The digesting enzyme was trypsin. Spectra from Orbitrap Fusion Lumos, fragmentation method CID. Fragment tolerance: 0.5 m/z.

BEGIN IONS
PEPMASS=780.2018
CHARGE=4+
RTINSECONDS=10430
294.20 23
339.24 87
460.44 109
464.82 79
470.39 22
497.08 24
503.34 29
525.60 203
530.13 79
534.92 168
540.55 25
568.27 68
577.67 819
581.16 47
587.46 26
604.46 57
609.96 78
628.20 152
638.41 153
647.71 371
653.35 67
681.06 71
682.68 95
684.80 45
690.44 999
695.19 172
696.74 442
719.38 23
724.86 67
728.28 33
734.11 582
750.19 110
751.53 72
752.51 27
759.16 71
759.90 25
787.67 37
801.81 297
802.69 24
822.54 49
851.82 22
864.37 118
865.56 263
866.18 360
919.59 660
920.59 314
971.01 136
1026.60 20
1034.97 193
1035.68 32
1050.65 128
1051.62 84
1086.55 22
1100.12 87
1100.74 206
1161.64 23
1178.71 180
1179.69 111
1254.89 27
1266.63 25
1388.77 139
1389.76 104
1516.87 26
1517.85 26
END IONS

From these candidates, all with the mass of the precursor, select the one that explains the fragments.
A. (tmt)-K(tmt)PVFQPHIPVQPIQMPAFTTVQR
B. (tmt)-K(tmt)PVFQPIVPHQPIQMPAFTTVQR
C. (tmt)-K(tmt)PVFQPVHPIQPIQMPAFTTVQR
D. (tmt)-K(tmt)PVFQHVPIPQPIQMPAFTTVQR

(tmt)-K(tmt)PVFQPVHPIQPIQMPAFTTVQR, labeled C. Matched b and y fragment ions: 29 for A, 29 for B, 35 for C and 33 for D.

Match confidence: 99%
Peak identities:
mz,ion
460.44,y(8)++
503.34,y(4)
530.13,b(5)++
577.67,b(11)+++
587.46,b(1)
604.46,y(5)
628.20,b(7)++
647.71,b(13)+++
690.44,b(14)+++
695.19,y(12)++
696.74,b(8)++
734.11,b(15)+++
750.19,y(13)-H2O++
751.53,y(6)
752.51,y(6) isotope
759.16,y(13)++
801.81,b(10)++
822.54,y(7)
864.37,y(15)++
865.56,b(11)++
919.59,y(8)
920.59,y(8) isotope
971.01,b(13)++
1034.97,b(14)++
1050.65,y(9)
1051.62,y(9) isotope
1100.12,b(15)++
1161.64,y(10)-NH3
1178.71,y(10)
1179.69,y(10) isotope
1254.89,b(7)
1388.77,y(12)
1389.76,y(12) isotope
1516.87,y(13)
1517.85,y(13) isotope